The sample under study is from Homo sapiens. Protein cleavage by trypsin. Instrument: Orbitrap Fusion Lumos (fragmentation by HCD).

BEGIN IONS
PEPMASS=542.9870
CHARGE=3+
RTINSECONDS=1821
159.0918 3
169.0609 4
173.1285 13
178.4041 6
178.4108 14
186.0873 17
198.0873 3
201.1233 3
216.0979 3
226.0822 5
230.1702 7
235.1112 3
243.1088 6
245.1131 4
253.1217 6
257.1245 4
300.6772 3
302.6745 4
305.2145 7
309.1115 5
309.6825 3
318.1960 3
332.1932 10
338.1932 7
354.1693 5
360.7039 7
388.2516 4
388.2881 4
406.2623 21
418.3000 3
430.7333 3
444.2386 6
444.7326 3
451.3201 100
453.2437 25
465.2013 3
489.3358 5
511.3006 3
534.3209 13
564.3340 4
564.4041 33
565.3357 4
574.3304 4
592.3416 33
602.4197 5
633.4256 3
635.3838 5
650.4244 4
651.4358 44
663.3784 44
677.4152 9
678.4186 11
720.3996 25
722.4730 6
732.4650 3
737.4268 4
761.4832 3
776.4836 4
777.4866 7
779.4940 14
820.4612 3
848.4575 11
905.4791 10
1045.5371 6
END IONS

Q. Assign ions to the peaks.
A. 451.3201 [y1] | 564.4041 [y2] | 651.4358 [y3] | 722.4730 [y4] | 779.4940 [y5] | 406.2623 [b1] | 592.3416 [b2] | 663.3784 [b3] | 720.3996 [b4] | 848.4575 [b5] | 905.4791 [b6] | 633.4256 [y3-18] | 761.4832 [y5-18] | 574.3304 [b2-18] | 1045.5371 [b8-18] | 635.3838 [a3] | 820.4612 [a5] | 173.1285 [SL-28 internal] | 186.0873 [GQ internal] | 198.0873 [GAS-18 internal] | 201.1233 [SL internal] | 216.0979 [GAS internal] | 243.1088 [GQG internal] | 257.1245 [AGQ internal] | 159.0918 [W immonium] | 305.2145 [cleaved tag]

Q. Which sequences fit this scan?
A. [+304.2071]-TWAGQGASLK[+304.2071] - very strong, 99%

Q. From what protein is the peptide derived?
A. Probable ATP-dependent RNA helicase DHX37 (DHX37, Q8IY37), residues 842 to 851.

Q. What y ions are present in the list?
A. y1, y2, y3, y4 and y5.

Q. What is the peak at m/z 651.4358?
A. m/z 651.4358 is y3: the last 3 residues (SLK), charge 1+.